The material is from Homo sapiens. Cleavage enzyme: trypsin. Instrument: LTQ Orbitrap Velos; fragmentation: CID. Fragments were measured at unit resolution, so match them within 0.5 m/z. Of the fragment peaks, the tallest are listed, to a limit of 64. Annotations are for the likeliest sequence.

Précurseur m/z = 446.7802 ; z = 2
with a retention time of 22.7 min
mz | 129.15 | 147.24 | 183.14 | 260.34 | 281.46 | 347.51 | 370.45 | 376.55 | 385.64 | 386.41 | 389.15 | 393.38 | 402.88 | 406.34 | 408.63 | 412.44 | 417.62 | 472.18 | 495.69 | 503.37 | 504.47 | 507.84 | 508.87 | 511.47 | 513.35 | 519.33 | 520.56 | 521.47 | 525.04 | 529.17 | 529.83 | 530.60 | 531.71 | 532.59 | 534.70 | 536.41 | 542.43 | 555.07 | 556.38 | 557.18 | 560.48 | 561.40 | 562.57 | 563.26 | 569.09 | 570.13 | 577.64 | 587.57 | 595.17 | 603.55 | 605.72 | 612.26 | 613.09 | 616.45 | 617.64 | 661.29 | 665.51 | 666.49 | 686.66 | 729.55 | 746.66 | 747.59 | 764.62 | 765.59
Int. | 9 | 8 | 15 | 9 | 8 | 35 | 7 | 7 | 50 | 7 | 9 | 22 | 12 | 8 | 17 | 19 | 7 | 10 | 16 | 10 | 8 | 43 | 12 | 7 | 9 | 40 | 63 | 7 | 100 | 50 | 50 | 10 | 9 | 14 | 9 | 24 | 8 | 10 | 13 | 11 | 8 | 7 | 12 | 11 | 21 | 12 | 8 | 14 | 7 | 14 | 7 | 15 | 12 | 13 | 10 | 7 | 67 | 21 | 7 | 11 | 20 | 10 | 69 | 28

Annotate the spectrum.
147.24,y1 +K
260.34,y2 +L
536.41,y4 +YL
665.51,y5 +E
764.62,y6 +V
520.56,b4
746.66,b6 +LL
129.15,y1-H2O
503.37,b4-NH3
616.45,b5-NH3
729.55,b6-NH3
521.47,b4 isotope
666.49,y5 isotope
747.59,b6 isotope
765.59,y6 isotope

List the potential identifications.
1. KVEYLLK (prob. 0.95)

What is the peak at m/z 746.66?
m/z 746.66 corresponds to b6, i.e. the first 6 residues (KVEYLL), charge 1+.

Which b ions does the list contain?
b4 and b6.